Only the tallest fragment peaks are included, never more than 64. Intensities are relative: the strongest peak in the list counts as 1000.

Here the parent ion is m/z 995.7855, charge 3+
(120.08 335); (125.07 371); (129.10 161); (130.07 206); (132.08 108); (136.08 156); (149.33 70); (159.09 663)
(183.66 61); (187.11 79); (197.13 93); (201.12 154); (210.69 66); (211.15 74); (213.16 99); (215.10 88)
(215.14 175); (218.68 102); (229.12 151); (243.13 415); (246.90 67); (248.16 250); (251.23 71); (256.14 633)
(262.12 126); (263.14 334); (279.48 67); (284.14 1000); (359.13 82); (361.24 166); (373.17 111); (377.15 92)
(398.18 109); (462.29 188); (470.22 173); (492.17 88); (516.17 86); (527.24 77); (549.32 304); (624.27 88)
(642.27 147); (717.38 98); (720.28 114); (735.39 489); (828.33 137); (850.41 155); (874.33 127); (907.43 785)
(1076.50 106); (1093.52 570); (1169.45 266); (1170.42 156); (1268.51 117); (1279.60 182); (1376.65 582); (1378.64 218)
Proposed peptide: LDFNDDGNYDVLEVPWWGDGESTLTK
Assignment confidence: 99%
Modified residues: none | Molecular formula: C134H189N31O47 | Theoretical neutral mass: 2984.3352 Da | Backbone bonds with an ion: 14 of 25 | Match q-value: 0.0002 | Neutral mass: 2984.335 Da | Order taken from the database: L1-D2, F3-D6, G7-D10, L12-V14, G20-E21, T25-K26
Explained peaks:
248.16,y2
361.24,y3
462.29,y4
549.32,y5
735.39,y7
850.41,y8
907.43,y9
1093.52,y10
1279.60,y11
1376.65,y12
229.12,b2
720.28,b6
1169.45,b10
1268.51,b11
129.10,y1-H2O
717.38,y7-H2O
1076.50,y10-NH3
874.33,b8-NH3
201.12,a2
187.11,DV-CO internal
197.13,VP internal
213.16,VL internal
215.10,DV internal
215.14,TL internal
243.13,LE internal
256.14,PW-CO internal
262.12,FN internal
284.14,PW internal
373.17,WW internal
377.15,DFN internal
470.22,PWW internal
492.17,DFND internal
527.24,PWWG internal
642.27,PWWGD internal
120.08,immonium F
136.08,immonium Y
159.09,immonium W

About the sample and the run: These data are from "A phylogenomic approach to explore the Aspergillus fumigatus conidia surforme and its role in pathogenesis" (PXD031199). Experimental condition: material: conidial surface peptides (trypsin shaving); medium: potato dextrose agar. Protease used: trypsin. Instrument = Q Exactive HF.